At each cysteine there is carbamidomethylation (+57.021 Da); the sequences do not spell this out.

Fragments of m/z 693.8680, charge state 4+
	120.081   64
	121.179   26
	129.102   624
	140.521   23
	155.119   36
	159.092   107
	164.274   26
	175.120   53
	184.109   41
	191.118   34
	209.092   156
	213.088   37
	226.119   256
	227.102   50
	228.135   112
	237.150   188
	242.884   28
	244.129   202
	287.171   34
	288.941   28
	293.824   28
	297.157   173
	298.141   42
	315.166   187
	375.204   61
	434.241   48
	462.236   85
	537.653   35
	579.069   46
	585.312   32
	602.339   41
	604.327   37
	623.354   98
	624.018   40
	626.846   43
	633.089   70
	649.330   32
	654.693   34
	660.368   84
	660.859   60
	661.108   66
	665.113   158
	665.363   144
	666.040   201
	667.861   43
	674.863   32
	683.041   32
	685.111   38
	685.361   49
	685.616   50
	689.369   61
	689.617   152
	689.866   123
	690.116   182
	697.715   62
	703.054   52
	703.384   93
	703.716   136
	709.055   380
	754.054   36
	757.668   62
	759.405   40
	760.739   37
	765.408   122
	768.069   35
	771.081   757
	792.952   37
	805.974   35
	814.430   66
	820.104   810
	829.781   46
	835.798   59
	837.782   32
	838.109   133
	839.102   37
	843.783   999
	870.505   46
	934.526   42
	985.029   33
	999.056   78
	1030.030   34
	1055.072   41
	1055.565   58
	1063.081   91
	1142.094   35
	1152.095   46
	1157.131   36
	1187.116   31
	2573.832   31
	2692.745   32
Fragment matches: 120.081 F immonium; 159.092 W immonium; 175.120 y1; 226.119 b2-H2O; 227.102 b2-NH3; 237.150 y4++; 244.129 b2; 287.171 a3; 297.157 b3-H2O; 298.141 b3-NH3; 315.166 b3; 434.241 a4; 462.236 b4; 537.653 y13+++; 585.312 y5-NH3; 602.339 y5; 623.354 y15+++; 633.089 y20++++; 665.113 y21++++; 665.363 y21++++ isotope; 666.040 y16+++; 689.369 precursor-H2O++++; 689.617 precursor-NH3++++; 689.866 precursor-NH3++++ isotope; 690.116 precursor-NH3++++ 2nd isotope; 709.055 y17+++; 771.081 y18+++; 805.974 y13++; 820.104 y19+++; 843.783 y20+++; 870.505 y14++; 934.526 y15++; 1063.081 y17++
ID: DKAFWEQQEKERIQQLIEARAR
ID confidence: secure, 99%
PTMs: none
Elemental formula: C121H194N38O37
Calculated monoisotopic mass: 2771.4467 Da
Precursor mass error: -1.4 ppm
Intensity explained: 63%
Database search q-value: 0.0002
Source protein: Eukaryotic translation initiation factor 3 subunit A (LOC113502878, A0A7E5WI27)
Location: 725-746
Neutral mass: 2771.443 Da

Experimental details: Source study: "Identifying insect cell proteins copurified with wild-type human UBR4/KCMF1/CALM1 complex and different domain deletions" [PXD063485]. Sample: Trichoplusia ni. Sample conditions: strain: High Five cells; material: purified recombinant human UBR4/KCMF1/CALM1 complex with copurified insect proteins; extract: HisTrap affinity and size-exclusion purification. Digested with Asp-N. Spectra were acquired by HCD fragmentation; the instrument was Orbitrap Exploris 480.